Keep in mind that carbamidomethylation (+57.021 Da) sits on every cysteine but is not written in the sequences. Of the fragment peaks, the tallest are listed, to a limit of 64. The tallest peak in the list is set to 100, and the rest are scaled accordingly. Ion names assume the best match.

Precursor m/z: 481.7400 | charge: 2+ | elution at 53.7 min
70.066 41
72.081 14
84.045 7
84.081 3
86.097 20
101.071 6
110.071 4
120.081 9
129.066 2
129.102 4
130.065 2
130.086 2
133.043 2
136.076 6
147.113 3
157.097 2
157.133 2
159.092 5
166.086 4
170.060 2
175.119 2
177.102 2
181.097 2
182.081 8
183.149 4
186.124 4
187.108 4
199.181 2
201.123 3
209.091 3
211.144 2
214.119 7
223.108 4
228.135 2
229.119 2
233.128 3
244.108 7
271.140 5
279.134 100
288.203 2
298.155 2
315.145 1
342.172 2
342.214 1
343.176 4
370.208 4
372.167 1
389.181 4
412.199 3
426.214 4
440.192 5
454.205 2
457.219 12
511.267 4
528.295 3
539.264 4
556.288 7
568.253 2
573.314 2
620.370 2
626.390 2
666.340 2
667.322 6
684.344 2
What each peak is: y(1) (182.08); y(2) (279.13); b(2) (244.11); b(3) (343.18); b(4) (457.22); b(5) (556.29); b(6) (684.34); y(3)-H2O (389.18); b(4)-NH3 (440.19); b(5)-NH3 (539.26); b(6)-H2O (666.34); b(6)-NH3 (667.32); a(5) (528.30); int GV-CO (129.10); int GV (157.10); int VN-CO (186.12); int VN (214.12); int VQ (228.14); int GVN (271.14); int GVNV (370.21); imm. P (70.07); imm. V (72.08); imm. Q-NH3 (84.05); imm. Q (101.07); imm. Y (136.08); imm. W (159.09)
Peptide: WGVNVQPY, confident, 99%
Molecular formula: C46H63N11O12
Monoisotopic mass: 961.4658 Da
Precursor mass error: -0.3 ppm
Explained intensity: 70%
Backbone bonds with an ion: 6 of 7
Source protein: Serine hydroxymethyltransferase (PSYICH_LOCUS1901, A0A9P0CFD9)
Protein positions: 131-138
Protein's organism: Psylliodes chrysocephalus
Cleavage: one end was not made by the enzyme
Residues the ladder does not order: W1-G2

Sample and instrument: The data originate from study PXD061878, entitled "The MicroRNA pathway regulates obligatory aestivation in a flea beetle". The sample originates from Psylliodes chrysocephalus. Sample conditions: material: whole body, adult females (pool of 4). Digestion was done with trypsin. Precursors were fragmented using HCD; instrument: Q Exactive.